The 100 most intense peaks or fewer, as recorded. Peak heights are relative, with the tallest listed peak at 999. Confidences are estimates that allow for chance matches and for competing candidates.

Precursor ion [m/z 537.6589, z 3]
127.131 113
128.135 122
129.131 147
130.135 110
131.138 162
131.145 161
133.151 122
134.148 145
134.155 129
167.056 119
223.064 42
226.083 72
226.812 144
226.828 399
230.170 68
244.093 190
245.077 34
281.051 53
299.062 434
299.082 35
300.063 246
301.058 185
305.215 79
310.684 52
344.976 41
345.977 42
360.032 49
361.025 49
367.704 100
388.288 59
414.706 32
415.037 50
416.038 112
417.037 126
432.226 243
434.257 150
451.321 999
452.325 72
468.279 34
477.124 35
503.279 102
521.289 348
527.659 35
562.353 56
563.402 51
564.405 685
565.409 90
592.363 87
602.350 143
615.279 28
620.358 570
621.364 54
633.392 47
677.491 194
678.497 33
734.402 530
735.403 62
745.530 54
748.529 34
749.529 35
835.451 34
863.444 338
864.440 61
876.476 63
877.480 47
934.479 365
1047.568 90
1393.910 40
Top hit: (+304.21)-ESVNEALIK(+304.21)
Confidence: 99%
Could also be: n/a
Modifications: a TMTpro tag on the N-terminus and a TMTpro tag on K9; Calculated mass: 1609.9536 Da; Precursor mass error: +0.8 ppm; Intensity explained: 67%; Bond coverage: 8 of 8; Measured neutral mass: 1609.955 Da; Order not fixed by the main ion series: none
Peaks accounted for: 451.321 y1; 564.405 y2; 677.491 y3; 748.529 y4; 434.257 b1; 521.289 b2; 620.358 b3; 734.402 b4; 863.444 b5; 934.479 b6; 1047.568 b7; 503.279 b2-H2O; 602.350 b3-H2O; 592.363 a3; 835.451 a5; 226.083 int NE-H2O; 244.093 int NE; 305.215 intact tag; 127.131 reporter; 128.135 reporter; 129.131 reporter; 130.135 reporter; 131.138 reporter; 131.145 reporter; 133.151 reporter; 134.148 reporter; 134.155 reporter; 452.325 y1+i; 565.409 y2+i; 621.364 b3+i; 678.497 y3+i; 735.403 b4+i; 864.440 b5+i

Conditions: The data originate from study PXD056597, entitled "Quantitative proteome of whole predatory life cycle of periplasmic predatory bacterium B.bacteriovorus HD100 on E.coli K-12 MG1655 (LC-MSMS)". Biological source: Bdellovibrio bacteriovorus HD100. The sample: strain: HD100 and K-12 MG1655; material: cell pellet; genotype: wild type; medium: Ca/HEPES buffer. Peptides were generated by digestion with trypsin. The mass spectrometer used for acquisition was Orbitrap Fusion Lumos.